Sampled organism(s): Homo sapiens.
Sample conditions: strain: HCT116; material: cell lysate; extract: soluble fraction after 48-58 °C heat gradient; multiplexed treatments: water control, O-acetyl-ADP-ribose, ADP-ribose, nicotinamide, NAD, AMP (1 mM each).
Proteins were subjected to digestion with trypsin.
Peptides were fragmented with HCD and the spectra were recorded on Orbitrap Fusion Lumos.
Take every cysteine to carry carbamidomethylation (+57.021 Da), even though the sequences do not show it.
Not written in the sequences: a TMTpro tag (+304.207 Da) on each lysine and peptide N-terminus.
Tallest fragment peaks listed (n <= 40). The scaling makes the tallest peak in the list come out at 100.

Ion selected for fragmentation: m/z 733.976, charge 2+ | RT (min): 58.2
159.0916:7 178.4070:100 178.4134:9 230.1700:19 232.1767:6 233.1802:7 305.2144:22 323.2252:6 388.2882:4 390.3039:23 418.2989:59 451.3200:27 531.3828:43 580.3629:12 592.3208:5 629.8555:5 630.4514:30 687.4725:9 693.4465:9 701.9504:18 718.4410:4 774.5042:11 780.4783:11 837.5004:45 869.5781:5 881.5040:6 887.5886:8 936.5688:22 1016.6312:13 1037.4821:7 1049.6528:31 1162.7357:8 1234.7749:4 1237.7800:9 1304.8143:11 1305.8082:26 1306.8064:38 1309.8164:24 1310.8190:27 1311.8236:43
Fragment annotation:
  451.3200 y(1)
  580.3629 y(2)
  693.4465 y(3)
  780.4783 y(4)
  837.5004 y(5)
  936.5688 y(6)
  1049.6528 y(7)
  418.2989 b(1)
  531.3828 b(2)
  630.4514 b(3)
  687.4725 b(4)
  774.5042 b(5)
  887.5886 b(6)
  1016.6312 b(7)
  869.5781 b(6)-H2O
  390.3039 a(1)
  305.2144 intact tag
Suggested sequence: ILVGSLEK - 99%
Calculated mass: 1465.9365 Da | Matched intensity: 49% | Bond coverage: 7 of 7 | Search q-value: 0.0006 | Order not shown by the fragments: none